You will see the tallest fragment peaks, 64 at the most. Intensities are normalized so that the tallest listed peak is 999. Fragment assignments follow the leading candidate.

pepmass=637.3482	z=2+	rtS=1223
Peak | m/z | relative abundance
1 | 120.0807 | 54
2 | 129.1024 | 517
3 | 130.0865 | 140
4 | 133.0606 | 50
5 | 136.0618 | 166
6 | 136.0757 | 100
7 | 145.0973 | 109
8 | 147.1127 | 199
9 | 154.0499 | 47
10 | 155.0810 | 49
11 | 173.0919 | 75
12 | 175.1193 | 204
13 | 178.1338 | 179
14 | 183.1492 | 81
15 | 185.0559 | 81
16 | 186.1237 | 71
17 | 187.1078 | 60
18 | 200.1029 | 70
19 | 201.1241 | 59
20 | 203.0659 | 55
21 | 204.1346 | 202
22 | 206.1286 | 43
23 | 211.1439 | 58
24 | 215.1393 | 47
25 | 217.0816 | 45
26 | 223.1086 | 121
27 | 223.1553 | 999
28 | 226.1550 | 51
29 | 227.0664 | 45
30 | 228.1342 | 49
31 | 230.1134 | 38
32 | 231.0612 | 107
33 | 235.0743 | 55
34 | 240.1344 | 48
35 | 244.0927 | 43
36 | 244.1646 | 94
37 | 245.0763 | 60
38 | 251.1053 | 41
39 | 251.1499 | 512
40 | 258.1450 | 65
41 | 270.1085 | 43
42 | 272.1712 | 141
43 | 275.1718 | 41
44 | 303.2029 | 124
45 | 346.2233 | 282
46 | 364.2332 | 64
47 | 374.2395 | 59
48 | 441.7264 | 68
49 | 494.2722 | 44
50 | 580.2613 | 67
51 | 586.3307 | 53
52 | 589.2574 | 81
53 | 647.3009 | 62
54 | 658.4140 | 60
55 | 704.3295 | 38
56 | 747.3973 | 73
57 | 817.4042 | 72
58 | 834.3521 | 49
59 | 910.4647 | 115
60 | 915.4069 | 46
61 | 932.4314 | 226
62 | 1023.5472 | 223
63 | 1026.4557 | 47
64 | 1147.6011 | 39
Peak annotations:
223.1553: a2
129.1024: y1-H2O
251.1499: b2
346.2233: b3-H2O
1023.5472: y10
204.1346: y2
147.1127: y1
130.0865: y1-NH3
303.2029: y3
910.4647: y9
145.0973: internal TA-CO
136.0757: Y immonium
173.0919: internal TA
747.3973: y8
186.1237: y2-H2O
441.7264: b8-H2O++
364.2332: b3
187.1078: y2-NH3
374.2395: y4
155.0810: internal TA-H2O
228.1342: internal AVG
Putative peptide: HILYTGNTAVGK (confident, 99%)
Bonds covered: 7 of 11 | Termini: one end was not made by the enzyme | Order not fixed by the main ion series: H1-I2, T5-T8

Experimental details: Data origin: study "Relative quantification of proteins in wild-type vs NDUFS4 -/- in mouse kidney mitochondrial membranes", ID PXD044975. The origin of the sample is Mus musculus. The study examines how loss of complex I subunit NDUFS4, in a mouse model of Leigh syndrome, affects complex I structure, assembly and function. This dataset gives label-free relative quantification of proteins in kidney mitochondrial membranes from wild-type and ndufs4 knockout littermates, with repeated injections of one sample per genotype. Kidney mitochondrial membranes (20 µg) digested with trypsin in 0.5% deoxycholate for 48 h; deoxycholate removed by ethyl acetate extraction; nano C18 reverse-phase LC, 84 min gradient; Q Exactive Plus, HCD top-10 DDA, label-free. Sample details: material: kidney mitochondrial membranes; genotype: wild type; health: healthy; time: age 4-5 weeks. Protein cleavage by trypsin. How were the ions fragmented? By HCD.